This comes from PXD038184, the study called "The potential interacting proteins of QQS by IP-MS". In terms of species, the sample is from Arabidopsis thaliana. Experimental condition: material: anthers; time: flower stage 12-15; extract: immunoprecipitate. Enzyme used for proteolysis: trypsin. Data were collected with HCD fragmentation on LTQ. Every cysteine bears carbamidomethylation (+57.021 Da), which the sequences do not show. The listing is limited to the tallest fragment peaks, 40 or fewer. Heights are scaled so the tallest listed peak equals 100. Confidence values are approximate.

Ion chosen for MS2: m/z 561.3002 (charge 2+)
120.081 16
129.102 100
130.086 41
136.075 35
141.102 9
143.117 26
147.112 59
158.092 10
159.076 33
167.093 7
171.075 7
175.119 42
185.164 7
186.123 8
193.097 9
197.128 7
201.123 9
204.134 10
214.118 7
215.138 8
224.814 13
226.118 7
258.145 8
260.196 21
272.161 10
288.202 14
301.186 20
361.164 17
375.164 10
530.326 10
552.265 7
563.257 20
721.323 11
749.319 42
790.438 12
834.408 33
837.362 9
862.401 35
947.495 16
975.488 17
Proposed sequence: no confident match
Neutral mass: 1120.586 Da